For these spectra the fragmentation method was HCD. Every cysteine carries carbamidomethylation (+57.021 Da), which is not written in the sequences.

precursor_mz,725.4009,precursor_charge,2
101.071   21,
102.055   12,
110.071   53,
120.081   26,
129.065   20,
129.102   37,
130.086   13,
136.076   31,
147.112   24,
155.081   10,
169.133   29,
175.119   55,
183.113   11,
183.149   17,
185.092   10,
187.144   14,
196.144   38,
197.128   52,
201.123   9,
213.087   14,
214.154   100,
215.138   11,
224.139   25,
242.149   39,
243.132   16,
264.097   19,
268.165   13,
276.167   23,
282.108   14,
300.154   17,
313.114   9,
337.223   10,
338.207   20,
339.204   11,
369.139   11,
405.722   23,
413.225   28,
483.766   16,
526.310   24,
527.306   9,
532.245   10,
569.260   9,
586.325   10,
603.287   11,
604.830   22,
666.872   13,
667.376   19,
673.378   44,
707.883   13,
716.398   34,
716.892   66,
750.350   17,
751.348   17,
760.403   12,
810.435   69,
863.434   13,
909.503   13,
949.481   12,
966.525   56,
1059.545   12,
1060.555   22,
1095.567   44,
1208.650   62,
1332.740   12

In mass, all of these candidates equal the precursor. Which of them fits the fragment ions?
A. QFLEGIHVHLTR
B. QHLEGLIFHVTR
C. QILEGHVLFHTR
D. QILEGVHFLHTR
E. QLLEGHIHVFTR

D, i.e. QILEGVHFLHTR. Totals of matched b and y ions: 4 for A, 2 for B, 11 for C, 14 for D and 9 for E.

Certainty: confident
Matched peaks: 214.154 = a2, 810.435 = y6, 716.892 = prec-NH3++, 1208.650 = y10, 966.525 = y8, 175.119 = y1, 110.071 = imm H, 673.378 = y5, 1095.567 = y9, 242.149 = b2, 716.398 = prec-H2O++, 413.225 = y3, 120.081 = imm F, 224.139 = b2-H2O, 526.310 = y4, 405.722 = y6++, 276.167 = y2, 604.830 = y10++, 101.071 = a1, 338.207 = b3-NH3, 300.154 = internal-LEG, 243.132 = internal-LE, 483.766 = y8++, 909.503 = y7, 760.403 = b7-NH3, 102.055 = imm E, 215.138 = internal-LE-CO, 337.223 = b3-H2O